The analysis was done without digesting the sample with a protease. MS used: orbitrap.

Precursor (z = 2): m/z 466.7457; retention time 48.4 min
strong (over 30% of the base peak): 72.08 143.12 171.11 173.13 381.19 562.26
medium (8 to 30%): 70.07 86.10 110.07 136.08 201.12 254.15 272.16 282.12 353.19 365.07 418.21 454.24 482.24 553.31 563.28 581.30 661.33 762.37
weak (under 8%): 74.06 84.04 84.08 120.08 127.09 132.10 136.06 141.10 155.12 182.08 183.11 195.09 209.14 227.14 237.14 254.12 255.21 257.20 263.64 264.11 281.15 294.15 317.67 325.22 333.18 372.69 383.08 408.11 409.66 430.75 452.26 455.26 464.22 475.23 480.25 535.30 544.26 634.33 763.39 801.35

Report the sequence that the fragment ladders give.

The neutral mass of the precursor (m/z 466.7457, 2+) is 931.477 Da.

The y ions, taken from the C-terminus, build up from water plus a proton (19.018):
y1 182.08: +163.06 = Y
y2 281.15: +99.07 = V
y3 418.21: +137.06 = H
y4 475.23: +57.02 = G
y5 562.26: +87.03 = S
y6 661.33: +99.07 = V
y7 762.37: +101.04 = T
Subtracting the last y ion from MH+: 170.11 = a gap consistent with A + V, or G + L/I

b series, read from the N-terminus, starting from a proton (1.007):
b2 171.11: +170.10 = a gap consistent with A + V, or G + L/I
b3 272.16: +101.05 = T

Combined: [170.10]TVSGHVY. These steps give only the mass of each gap.

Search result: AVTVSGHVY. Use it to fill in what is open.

- AV: calculated 170.106, observed 170.10
The whole peptide comes to 931.476 Da, against 931.477 measured.

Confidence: 99%
Assigned peaks:
72.08,immonium V
74.06,immonium T
110.07,immonium H
136.08,immonium Y
143.12,a2
171.11,b2
173.13,int. VT-CO
182.08,y1
183.11,int. VT-H2O
195.09,int. GH
201.12,int. VT
209.14,int. HV-CO
237.14,int. HV
254.15,b3-H2O
264.11,int. SGH-H2O
272.16,b3
281.15,y2
282.12,int. SGH
294.15,int. GHV
317.67,b7-H2O++
372.69,y7-H2O++
381.19,int. VSGH
418.21,y3
475.23,y4
544.26,y5-H2O
562.26,y5
634.33,b7-H2O
661.33,y6
762.37,y7